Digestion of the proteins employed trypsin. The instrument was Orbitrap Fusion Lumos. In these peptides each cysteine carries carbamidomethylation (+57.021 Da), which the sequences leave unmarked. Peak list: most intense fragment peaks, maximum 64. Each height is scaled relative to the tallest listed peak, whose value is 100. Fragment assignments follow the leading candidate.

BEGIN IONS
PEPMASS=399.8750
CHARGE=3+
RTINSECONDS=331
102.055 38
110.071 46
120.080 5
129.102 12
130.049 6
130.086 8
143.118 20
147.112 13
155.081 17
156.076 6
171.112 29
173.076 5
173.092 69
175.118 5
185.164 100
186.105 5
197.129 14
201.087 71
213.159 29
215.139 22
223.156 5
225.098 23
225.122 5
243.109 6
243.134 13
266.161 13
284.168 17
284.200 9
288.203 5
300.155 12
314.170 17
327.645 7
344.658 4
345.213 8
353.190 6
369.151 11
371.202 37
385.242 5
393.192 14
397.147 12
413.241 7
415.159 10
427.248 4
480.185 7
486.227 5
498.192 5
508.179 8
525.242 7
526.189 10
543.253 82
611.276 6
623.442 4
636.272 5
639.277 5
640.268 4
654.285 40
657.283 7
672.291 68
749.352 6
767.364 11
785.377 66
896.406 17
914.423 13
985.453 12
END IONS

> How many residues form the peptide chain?
11 amino acid residues.

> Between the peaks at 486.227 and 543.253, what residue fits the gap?
Here the gap is 57.026, a match for glycine (G) with its residue mass of 57.021.

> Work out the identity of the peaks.
- 147.112: y1 +K
- 284.168: y2 +H
- 371.202: y3 +S
- 186.105: y3++
- 486.227: y4 +D
- 543.253: y5 +G
- 672.291: y6 +E
- 785.377: y7 +L
- 393.192: y7++
- 914.423: y8 +E
- 985.453: y9 +A
- 213.159: b2 +LV
- 284.200: b3 +A
- 413.241: b4 +E
- 129.102: y1-H2O
- 130.086: y1-NH3
- 266.161: y2-H2O
- 353.190: y3-H2O
- 525.242: y5-H2O
- 654.285: y6-H2O
- 327.645: y6-H2O++
- 767.364: y7-H2O
- 896.406: y8-H2O
- 185.164: a2
- 385.242: a4
- 143.118: internal VA-CO
- 171.112: internal VA
- 173.092: internal AE-CO
- 201.087: internal AE
- 215.139: internal EL-CO
- 225.098: internal SH
- 225.122: internal EL-H2O
- 243.134: internal EL
- 300.155: internal VAE
- 314.170: internal AEL
- 397.147: internal GDSH
- 102.055: imm E
- 110.071: imm H

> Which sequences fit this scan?
#1 LVAELEGDSHK: 0.99

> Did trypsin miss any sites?
No site was missed.

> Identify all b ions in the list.
b2, b3 and b4.

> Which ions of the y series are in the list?
y1, y2, y3, y4, y5, y6, y7, y8 and y9.